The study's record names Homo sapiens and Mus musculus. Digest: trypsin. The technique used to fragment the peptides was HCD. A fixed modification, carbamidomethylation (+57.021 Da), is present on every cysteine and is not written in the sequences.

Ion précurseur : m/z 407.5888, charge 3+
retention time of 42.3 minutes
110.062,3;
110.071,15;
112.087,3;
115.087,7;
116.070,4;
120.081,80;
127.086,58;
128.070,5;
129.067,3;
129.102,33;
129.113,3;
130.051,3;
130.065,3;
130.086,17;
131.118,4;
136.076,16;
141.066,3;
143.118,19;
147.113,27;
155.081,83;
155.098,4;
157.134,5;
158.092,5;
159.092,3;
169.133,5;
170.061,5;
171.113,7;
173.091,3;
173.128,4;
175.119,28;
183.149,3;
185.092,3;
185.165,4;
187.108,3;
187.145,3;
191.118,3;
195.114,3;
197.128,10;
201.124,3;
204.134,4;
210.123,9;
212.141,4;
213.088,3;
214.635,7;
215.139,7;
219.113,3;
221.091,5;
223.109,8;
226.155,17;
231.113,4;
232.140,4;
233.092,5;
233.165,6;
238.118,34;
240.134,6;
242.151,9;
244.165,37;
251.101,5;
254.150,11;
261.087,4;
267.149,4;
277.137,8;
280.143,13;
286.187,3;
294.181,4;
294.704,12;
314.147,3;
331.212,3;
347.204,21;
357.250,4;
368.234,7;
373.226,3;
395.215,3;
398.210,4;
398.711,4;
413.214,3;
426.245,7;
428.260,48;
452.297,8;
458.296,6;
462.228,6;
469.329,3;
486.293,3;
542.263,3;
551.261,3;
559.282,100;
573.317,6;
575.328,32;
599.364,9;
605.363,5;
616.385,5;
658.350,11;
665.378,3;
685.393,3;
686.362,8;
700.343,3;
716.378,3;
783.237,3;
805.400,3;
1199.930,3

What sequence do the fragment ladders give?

From precursor m/z 407.5888 and charge 3+, the neutral mass comes to 1219.745 Da.

Starting from water plus a proton (19.018), the y series reads from the C-terminus:
y1 147.113: +128.095 = K
y2 244.165: +97.052 = P
y3 357.250: +113.085 = L/I
y4 458.296: +101.046 = T
y5 605.363: +147.067 = F
Remainder from the last y ion to MH+: 615.39 = an open gap

Start at 1.007 (a proton) and follow the b series from the N-terminus:
b(n) 469.329: +468.322 = an open gap
b(n) 616.385: +147.056 = F

From these steps alone: [468.322 Da]FFTLPK. I and L are not distinguished.

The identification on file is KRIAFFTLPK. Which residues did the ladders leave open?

Gap 468.322 -> KRIA (468.317)
The peptide's calculated mass is 1219.744 Da.

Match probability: 0.99
Peak identities: 120.081 imm(F), 244.165 y2, 129.102 y1-18, 147.113 y1, 226.155 y2-18, 130.086 y1-17, 599.364 b5-17, 452.297 b4-17, 458.296 y4, 616.385 b5, 605.363 y5, 294.181 y5-18^2, 357.250 y3, 469.329 b4, 373.226 b6-18^2, 112.087 imm(R-17), 129.113 imm(R)